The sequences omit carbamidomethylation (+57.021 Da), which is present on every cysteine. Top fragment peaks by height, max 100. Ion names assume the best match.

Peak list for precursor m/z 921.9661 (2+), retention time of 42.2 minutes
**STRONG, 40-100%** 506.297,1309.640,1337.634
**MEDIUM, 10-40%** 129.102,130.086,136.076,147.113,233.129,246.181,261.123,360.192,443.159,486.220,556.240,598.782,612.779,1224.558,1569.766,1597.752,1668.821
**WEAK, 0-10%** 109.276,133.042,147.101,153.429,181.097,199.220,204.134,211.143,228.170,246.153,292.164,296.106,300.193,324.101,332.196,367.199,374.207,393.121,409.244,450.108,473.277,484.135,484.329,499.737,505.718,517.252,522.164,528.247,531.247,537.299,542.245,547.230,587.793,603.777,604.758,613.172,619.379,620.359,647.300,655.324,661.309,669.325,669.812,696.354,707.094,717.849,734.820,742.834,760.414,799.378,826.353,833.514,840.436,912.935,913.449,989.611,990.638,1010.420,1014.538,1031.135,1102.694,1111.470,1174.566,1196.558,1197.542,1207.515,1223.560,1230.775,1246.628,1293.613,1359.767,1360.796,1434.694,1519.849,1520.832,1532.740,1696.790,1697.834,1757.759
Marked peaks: y1-H2O 129.102, y1-NH3 130.086, imm C(cam) 133.042, imm Y 136.076, y1 147.113, int. LP 211.143, y2-H2O 228.170, int. PY-CO 233.129, y2 246.181, int. PY 261.123, a2 296.106, b2 324.101, int. PYV 360.192, int. LPY 374.207, y3 409.244, int. CCE 450.108, int. LPYV 473.277, b3 484.135, b7^2 505.718, y4 506.297, b8-H2O^2 547.230, b8^2 556.240, b9-H2O^2 603.777, b9^2 612.779, b4 613.172, y5 619.379, b10^2 669.325, b11^2 717.849, y12^2 760.414, b12^2 799.378, y7 833.514, y13^2 840.436, prec-NH3^2 913.449, y8 989.611, b7 1010.420, y9 1102.694, b8 1111.470, a9 1196.558, b9-NH3 1207.515, b9 1224.558, y10 1230.775, a10 1309.640, b10 1337.634, b11 1434.694, y12 1519.849, a12 1569.766, b12 1597.752, a13 1668.821, b13 1696.790
Best match: YCCEQLRTLLPYVK (confidence 99%)
PTMs: only the fixed ones
Theoretical neutral mass: 1841.9168 Da
Precursor mass error: +0.5 ppm
Bonds covered: 13 of 13
Observed mass: 1841.918 Da

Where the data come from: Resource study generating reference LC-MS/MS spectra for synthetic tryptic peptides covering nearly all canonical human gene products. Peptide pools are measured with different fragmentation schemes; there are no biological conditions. Conditions of this sample: run type: standard. MS/MS fragmentation: HCD. The peptides are synthetic standards.